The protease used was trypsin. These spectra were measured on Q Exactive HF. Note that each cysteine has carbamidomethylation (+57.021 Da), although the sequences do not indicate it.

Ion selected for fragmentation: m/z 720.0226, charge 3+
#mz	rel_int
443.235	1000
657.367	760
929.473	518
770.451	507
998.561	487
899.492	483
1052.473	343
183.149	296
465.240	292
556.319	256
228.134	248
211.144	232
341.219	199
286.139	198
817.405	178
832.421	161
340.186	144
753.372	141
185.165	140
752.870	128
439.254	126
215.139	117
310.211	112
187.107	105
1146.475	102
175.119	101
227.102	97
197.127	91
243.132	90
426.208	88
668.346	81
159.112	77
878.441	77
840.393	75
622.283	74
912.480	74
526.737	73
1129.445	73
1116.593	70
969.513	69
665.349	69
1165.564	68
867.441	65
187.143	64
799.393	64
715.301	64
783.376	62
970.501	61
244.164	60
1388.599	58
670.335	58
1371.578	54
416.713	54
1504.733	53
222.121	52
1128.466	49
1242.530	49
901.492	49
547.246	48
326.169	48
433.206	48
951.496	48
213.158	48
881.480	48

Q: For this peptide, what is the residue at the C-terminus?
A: Arginine, i.e. R.

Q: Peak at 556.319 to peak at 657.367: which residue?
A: A residue mass of 101.048, that of threonine (T), matches the observed gap of 101.048.

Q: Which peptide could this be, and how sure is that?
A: GDLFNGQQDGNIEITLPNGR - near certain

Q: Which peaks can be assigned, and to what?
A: {"y1": 175.119, "y4": 443.235, "y4^2": 222.121, "y5": 556.319, "y6": 657.367, "y7": 770.451, "y8": 899.492, "b3": 286.139, "b4": 433.206, "b5": 547.246, "b11": 1146.475, "b13": 1388.599, "y4-NH3": 426.208, "y8-H2O": 881.480, "b7-NH3": 715.301, "b11-H2O": 1128.466, "b11-NH3": 1129.445, "b12-NH3": 1242.530, "b13-NH3": 1371.578, "internal-LP-CO": 183.149, "internal-IT-CO": 187.143, "internal-IT-H2O": 197.127, "internal-LP": 211.144, "internal-IT": 215.139, "internal-NI": 228.134, "internal-IE": 243.132}
Likely co-fragmented peptide: IVPIVEPEILPDGDHDLQR [z=3] - b2 213.158, b3 310.211, y5 668.346, y6 783.376, y7 840.393, y9 1052.473, y10 1165.564, y13 1504.733